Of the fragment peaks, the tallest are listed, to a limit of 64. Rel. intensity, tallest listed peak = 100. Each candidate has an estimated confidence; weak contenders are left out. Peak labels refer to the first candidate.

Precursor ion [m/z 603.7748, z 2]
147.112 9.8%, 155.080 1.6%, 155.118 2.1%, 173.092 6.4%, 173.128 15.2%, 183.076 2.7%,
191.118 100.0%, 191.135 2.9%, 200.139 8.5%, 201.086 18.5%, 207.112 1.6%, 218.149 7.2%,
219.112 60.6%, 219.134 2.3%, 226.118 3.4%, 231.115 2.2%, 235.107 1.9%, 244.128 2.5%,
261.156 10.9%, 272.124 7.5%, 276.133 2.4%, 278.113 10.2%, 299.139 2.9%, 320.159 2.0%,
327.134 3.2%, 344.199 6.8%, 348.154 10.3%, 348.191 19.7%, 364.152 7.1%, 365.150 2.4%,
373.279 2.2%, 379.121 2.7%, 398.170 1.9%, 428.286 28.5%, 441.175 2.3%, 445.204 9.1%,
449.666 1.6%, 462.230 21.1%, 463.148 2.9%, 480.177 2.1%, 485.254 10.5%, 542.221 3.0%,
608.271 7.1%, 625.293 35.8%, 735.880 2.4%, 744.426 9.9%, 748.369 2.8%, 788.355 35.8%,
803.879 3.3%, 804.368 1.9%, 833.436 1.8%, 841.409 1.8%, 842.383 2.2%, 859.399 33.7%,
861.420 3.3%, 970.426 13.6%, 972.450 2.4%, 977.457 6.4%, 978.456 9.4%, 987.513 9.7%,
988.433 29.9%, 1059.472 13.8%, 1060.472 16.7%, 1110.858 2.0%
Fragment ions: 147.112 is y1; 261.156 is y2; 348.191 is y3; 462.230 is y4; 625.293 is y5; 788.355 is y6; 859.399 is y7; 988.433 is y8; 1059.472 is y9; 219.112 is b2; 348.154 is b3; 244.128 is y2-NH3; 445.204 is y4-NH3; 608.271 is y5-NH3; 970.426 is y8-H2O; 191.118 is a2; 320.159 is a3; 173.092 is int AE-CO; 183.076 is int AE-H2O; 201.086 is int AE; 207.112 is int AY-CO; 235.107 is int AY; 272.124 is int AEA; 278.113 is int YN; 299.139 is int YY-CO; 327.134 is int YY; 364.152 is int EAY; 398.170 is int AYY; 441.175 is int YYN; 1060.472 is y9 isotope
Best hit: FAEAYYNSNK (almost certain)
Formula: C55H75N13O18; Calculated mass: 1205.5353 Da; Precursor mass error: -0.2 ppm; Species: Bdellovibrio bacteriovorus; Residues whose order the peaks leave open: none

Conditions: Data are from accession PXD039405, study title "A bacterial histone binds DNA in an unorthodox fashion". Sample details: organism: Bdellovibrio bacteriovorus; material: cells; extract: whole cell extract; method: Q Exactive, HCD, 120 min gradient. The protein sample was treated with trypsin for digestion. The spectra were recorded with HCD fragmentation.